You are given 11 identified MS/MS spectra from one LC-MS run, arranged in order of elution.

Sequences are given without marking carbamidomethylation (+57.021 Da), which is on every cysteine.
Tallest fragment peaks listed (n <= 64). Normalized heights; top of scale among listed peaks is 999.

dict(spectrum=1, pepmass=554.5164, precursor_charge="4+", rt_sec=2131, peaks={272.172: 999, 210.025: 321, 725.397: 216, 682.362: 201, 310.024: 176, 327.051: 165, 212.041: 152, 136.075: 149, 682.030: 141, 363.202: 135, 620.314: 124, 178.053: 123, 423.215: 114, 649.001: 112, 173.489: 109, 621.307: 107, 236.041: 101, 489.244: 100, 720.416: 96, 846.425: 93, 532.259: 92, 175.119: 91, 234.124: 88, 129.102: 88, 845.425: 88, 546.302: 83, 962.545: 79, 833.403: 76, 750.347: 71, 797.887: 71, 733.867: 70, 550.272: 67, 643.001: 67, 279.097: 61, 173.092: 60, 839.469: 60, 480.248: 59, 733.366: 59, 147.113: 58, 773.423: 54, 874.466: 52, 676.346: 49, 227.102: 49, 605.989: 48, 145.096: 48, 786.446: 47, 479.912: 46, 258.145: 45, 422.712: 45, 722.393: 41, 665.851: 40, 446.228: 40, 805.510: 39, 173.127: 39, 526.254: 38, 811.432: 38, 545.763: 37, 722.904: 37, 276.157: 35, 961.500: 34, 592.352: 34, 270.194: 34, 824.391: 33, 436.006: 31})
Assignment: VRKPEDPKECPEEAYDPR - probable
Matched peaks: y1 175.12 | y2 272.17 | y4 550.27 | y5 621.31 | y6 750.35 | b6 725.40 | b6^2 363.20 | b10^2 620.31 | b11^3 446.23 | b12^2 733.37 | b12^3 489.24 | b13^2 797.89 | b13^3 532.26 | b14^2 833.40 | b5-18 592.35 | b14-18^2 824.39 | internal PE 227.10 | internal KE 258.15 | internal YD 279.10 | immonium Y 136.08 | b12^2+i 733.87

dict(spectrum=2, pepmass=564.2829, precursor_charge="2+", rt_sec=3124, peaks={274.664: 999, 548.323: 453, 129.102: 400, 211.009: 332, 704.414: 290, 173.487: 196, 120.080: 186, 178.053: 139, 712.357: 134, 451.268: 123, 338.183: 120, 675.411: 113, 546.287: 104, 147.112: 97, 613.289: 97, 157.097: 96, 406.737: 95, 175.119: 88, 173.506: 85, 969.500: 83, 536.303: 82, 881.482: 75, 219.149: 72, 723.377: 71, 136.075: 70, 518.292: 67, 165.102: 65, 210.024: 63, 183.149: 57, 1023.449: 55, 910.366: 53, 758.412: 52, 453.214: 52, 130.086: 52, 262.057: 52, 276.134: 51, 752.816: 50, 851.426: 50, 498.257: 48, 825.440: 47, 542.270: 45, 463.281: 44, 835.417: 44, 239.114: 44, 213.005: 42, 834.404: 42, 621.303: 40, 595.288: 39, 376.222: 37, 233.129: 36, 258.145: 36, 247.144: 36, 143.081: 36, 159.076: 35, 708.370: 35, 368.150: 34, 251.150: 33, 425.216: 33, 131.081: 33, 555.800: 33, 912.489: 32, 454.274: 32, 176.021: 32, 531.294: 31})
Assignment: ASGSLVDTSYK - probable
Matched peaks: y1 147.11 | y4 498.26 | y5 613.29 | y6 712.36 | y7 825.44 | y8 912.49 | y9 969.50 | b2 159.08 | y1-18 129.10 | y1-17 130.09 | a2 131.08 | immonium Y 136.08

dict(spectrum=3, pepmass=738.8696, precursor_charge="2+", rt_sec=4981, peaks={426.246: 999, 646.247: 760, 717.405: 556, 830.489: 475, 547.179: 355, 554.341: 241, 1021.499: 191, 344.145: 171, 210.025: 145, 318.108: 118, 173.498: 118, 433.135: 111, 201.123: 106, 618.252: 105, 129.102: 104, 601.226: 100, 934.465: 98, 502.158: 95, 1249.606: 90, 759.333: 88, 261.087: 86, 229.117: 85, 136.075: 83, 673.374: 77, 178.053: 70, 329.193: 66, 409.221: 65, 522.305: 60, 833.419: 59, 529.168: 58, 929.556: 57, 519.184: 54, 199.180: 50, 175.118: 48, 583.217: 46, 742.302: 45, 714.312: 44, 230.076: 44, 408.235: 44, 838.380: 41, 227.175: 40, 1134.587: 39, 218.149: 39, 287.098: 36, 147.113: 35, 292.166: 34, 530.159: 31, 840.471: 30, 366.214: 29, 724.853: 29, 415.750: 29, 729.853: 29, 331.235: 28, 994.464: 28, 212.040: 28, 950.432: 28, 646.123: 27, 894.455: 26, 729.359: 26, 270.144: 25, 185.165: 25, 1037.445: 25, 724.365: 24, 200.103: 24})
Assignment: LNDLSTCNDLIAK - probable
Matched peaks: y1 147.11 | y2 218.15 | y3 331.24 | y7 833.42 | y8 934.47 | y9 1021.50 | y10 1134.59 | y11 1249.61 | y1-18 129.10 | y2-17 201.12

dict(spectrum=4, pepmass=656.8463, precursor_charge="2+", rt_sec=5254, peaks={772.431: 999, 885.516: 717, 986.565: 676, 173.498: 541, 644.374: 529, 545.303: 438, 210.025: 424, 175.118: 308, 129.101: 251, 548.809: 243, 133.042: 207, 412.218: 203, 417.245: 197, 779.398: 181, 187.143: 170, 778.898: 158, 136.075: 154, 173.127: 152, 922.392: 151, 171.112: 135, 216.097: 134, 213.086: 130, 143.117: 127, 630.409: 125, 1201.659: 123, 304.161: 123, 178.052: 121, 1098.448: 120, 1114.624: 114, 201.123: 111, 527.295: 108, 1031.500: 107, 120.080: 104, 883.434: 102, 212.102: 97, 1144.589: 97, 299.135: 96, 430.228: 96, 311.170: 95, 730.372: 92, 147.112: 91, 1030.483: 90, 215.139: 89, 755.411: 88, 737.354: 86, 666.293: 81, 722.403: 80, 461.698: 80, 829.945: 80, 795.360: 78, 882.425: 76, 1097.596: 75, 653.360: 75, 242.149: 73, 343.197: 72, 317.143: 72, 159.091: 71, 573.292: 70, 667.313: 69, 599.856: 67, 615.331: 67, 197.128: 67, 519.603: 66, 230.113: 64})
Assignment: (-17.03)-QKATLQDLEQR - probable
Matched peaks: y1 175.12 | y4 545.30 | y10 1201.66 | b3 311.17 | b4 412.22 | b6 653.36 | y4-18 527.30

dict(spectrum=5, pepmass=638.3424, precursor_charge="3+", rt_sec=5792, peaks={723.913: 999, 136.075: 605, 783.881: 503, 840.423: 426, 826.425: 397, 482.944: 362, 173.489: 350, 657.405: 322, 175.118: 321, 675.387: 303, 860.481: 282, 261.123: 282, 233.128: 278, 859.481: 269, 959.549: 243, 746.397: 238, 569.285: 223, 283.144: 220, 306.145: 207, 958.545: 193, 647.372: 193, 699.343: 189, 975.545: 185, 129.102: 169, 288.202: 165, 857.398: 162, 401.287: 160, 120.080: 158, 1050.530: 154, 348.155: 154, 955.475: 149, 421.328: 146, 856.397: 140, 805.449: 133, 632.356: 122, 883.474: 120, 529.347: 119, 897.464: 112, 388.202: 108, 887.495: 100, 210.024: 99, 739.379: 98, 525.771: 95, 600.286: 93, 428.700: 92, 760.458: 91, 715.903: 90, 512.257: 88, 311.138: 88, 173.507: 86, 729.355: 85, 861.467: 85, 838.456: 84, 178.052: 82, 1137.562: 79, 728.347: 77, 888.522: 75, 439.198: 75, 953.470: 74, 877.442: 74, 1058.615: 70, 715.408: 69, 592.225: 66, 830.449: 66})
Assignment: KMQPDQQVVINCAIIR - secure
Matched peaks: y1 175.12 | y2 288.20 | y3 401.29 | y5 632.36 | y6 746.40 | y7 859.48 | y8 958.55 | b3 388.20 | b5 600.29 | b6 728.35 | b7 856.40 | b7^2 428.70 | b8 955.48 | y7+i 860.48

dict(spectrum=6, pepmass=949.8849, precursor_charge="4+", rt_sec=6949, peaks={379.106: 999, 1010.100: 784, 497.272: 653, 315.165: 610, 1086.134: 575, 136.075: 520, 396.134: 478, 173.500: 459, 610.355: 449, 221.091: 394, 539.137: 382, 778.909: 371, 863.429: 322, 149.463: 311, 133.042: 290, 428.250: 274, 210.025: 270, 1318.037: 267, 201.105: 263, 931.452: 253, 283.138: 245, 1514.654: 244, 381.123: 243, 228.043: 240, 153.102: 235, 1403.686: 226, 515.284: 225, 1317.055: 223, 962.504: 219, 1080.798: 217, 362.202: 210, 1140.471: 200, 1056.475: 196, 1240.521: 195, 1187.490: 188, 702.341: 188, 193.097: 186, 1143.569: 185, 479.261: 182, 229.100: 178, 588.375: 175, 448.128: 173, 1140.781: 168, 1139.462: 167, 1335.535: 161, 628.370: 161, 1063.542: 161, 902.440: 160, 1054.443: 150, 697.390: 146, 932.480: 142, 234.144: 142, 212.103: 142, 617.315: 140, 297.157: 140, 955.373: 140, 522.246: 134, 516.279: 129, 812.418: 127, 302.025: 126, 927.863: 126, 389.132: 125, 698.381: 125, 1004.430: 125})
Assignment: YGCCPMPNAICCSDHLHCCPQDTVCDLIQSK - probable
Matched peaks: y2 234.14 | y3 362.20 | y5 588.38 | y7 863.43 | y8 962.50 | y9 1063.54 | y12 1403.69 | y12^2 702.34 | y21^2 1317.06 | y25^2 1514.65 | y25^3 1010.10 | y27^3 1086.13 | y28^3 1139.46 | b2 221.09 | b3 381.12 | a2 193.10 | internal PNA 283.14 | internal CPM 389.13 | immonium C(cam) 133.04 | immonium Y 136.08

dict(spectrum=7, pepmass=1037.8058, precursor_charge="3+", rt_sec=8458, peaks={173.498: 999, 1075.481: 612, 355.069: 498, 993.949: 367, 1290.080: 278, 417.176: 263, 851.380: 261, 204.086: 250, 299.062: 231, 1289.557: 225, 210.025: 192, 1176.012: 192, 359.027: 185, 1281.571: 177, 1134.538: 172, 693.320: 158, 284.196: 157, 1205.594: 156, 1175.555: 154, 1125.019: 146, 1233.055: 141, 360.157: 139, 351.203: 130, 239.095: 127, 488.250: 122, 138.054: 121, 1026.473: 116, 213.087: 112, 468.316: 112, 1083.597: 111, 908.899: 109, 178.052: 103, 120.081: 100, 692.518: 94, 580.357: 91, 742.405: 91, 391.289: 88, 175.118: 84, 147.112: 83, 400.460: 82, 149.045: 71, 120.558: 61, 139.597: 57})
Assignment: ETFGVNNTVYGIDAMNPSSRDDFTEFGK - probable
Matched peaks: y1 147.11 | y3 351.20 | y12^2 693.32 | y15^2 851.38 | y16^2 908.90 | y18^2 993.95 | y19^2 1075.48 | y20^2 1125.02 | y21^2 1175.56 | y23^2 1289.56 | b2-18 213.09 | b3-18 360.16 | b4-18 417.18 | immonium F 120.08

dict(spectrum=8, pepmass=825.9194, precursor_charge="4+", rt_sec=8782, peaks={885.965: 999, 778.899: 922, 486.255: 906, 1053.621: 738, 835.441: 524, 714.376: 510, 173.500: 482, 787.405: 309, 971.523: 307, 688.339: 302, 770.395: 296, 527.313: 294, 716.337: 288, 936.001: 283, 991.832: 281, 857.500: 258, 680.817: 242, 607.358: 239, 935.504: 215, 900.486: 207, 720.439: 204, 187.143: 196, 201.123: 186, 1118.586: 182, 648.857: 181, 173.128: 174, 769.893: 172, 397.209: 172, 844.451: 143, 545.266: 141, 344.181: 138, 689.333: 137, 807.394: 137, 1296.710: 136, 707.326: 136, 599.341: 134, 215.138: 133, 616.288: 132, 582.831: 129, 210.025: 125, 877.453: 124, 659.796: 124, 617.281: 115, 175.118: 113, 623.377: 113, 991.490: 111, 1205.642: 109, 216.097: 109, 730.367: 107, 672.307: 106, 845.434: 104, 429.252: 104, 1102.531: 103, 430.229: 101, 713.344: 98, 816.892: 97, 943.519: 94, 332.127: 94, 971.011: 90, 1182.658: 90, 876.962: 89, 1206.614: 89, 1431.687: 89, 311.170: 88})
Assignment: LSQTSNVDKEEEAVTIEMNEPVHLTFALR - secure
Matched peaks: y1 175.12 | y5 607.36 | y6 720.44 | y7 857.50 | y7^2 429.25 | y9 1053.62 | y9^2 527.31 | y10 1182.66 | y11 1296.71 | y11^2 648.86 | y12^2 714.38 | y13^2 778.90 | y14^2 835.44 | y15^2 885.97 | y16^2 935.50 | y17^2 971.01 | y26^3 991.49 | b2 201.12 | b4 430.23 | b7 730.37 | b10 1102.53 | b11^2 616.29 | b12^2 680.82 | b13^2 716.34 | y10-18^2 582.83 | y13-18^2 769.89 | y13-17^2 770.40 | y15-18^2 876.96 | y15-17^2 877.45 | b3-18 311.17 | b7-17 713.34 | b12-17^2 672.31 | b13-18^2 707.33 | b15-18^2 807.39 | a2 173.13 | internal TI-28 187.14 | internal TI 215.14 | internal SQ 216.10 | internal TIE 344.18 | y16^2+i 936.00 | y26^3+i 991.83

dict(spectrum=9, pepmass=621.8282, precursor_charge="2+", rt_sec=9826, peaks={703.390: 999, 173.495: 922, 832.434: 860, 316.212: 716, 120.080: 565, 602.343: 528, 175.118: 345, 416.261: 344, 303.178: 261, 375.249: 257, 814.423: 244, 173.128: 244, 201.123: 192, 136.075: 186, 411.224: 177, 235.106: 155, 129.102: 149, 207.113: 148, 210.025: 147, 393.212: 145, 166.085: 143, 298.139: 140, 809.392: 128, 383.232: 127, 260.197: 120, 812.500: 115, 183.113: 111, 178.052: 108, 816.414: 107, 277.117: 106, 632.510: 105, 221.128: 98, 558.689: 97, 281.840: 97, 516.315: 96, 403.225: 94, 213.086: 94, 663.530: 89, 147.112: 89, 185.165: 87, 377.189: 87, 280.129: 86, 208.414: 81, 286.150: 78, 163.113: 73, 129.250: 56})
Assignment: (-17.03)-QVSLETWLQR - secure
Matched peaks: y1 175.12 | y2 303.18 | y3 416.26 | y4 602.34 | y5 703.39 | y6 832.43 | b3 298.14 | b4 411.22 | y2-17 286.15 | y6-18 814.42 | b3-18 280.13 | b4-18 393.21 | b7-18 809.39 | a2 183.11 | a4 383.23 | internal SL-28 173.13 | internal SL 201.12

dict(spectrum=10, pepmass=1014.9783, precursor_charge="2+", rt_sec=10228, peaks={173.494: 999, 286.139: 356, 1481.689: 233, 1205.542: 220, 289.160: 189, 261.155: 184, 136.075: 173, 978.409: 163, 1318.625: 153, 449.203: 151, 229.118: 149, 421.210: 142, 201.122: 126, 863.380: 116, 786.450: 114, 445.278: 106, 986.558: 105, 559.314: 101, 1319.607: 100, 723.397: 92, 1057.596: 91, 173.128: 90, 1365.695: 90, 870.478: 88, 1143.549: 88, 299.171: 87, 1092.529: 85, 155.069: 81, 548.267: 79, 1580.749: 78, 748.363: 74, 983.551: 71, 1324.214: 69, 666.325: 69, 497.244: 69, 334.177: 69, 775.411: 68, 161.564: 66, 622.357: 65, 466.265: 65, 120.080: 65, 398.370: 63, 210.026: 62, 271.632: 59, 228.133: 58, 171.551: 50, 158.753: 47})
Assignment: DLGYVYLNIDDCWIGGR - secure
Matched peaks: y3 289.16 | y6 748.36 | y7 863.38 | y8 978.41 | y10 1205.54 | y11 1318.63 | y12 1481.69 | y13 1580.75 | b2 229.12 | b3 286.14 | b4 449.20 | b5 548.27 | a2 201.12 | a4 421.21 | internal IGG 228.13 | internal LGY 334.18 | immonium Y 136.08
Probably mixed in: TVPPAVTGVTFLSGGQSEEEASINLNAINK, charge 3, m/z 1015.19; its peaks: y2 261.16 | y4 445.28 | b5 466.27 | y7 786.45 | y9 986.56 | y10 1057.60

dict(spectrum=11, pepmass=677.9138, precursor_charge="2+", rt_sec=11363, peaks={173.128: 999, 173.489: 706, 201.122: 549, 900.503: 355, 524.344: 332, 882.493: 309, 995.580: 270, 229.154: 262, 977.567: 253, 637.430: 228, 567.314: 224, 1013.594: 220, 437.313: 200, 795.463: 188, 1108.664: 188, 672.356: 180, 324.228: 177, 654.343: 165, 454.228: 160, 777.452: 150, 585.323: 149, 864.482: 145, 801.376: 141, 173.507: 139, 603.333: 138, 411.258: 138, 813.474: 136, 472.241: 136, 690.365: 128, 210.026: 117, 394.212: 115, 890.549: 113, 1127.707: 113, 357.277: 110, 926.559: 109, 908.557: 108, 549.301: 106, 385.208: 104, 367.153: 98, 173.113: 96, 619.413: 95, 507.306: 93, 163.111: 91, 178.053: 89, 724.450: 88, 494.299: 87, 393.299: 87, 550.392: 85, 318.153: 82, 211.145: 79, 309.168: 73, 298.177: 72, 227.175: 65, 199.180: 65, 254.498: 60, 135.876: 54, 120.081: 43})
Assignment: TVSTTISPLLLIP - secure
Matched peaks: y2 229.15 | b2 201.12 | b6 603.33 | b7 690.37 | b9 900.50 | b10 1013.59 | y2-18 211.15 | y3-18 324.23 | y4-18 437.31 | b5-18 472.24 | b6-18 585.32 | b7-18 672.36 | b9-18 882.49 | b10-18 995.58 | b11-18 1108.66 | a2 173.13 | internal ISP 298.18 | internal ISPL 411.26 | internal PLLLI 550.39

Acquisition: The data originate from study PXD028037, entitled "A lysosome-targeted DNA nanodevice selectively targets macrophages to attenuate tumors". Sample organism: Mus musculus. Cleavage enzyme: trypsin. Note that the data were acquired on Orbitrap Fusion Lumos with HCD fragmentation.